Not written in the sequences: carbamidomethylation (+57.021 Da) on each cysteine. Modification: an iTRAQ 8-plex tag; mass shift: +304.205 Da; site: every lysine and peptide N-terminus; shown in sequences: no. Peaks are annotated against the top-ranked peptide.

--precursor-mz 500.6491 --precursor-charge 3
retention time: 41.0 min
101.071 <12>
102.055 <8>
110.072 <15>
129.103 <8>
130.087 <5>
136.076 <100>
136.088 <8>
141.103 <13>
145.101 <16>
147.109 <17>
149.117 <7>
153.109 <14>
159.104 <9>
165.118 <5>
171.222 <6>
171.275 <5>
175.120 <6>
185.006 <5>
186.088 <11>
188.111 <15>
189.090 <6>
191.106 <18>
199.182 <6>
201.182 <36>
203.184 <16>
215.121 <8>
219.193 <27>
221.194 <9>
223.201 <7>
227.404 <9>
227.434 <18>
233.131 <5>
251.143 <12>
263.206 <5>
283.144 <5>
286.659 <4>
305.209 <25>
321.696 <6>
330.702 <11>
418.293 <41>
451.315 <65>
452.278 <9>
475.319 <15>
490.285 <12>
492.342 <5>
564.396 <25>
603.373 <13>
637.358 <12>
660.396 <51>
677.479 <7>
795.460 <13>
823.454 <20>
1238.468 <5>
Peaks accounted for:
101.07	Q immonium
136.08	Y immonium
186.09	internal GQ
305.21	intact tag
418.29	b1
451.32	y1
475.32	b2
564.40	y2
603.37	b3
660.40	b4
677.48	y3
795.46	a5
823.45	b5
Interpretation: IGQGYLIK
Posterior probability: 99%
Lower-ranked matches: n/a
Mods: only the fixed ones
Chemical formula: C56[13C]14H118N16[15N]2O17
Monoisotopic mass: 1498.9333 Da
Precursor mass error: -5.2 ppm
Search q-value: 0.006
Precursor neutral mass: 1498.925 Da

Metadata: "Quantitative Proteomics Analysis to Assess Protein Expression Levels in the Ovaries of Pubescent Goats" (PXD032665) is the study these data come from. Species sampled: Capra hircus. Sample conditions: strain: Anhui white goat; material: ovary; itraq mix: prepubertal and pubertal ovaries. The protease here was trypsin. Instrument for these spectra: Q Exactive HF.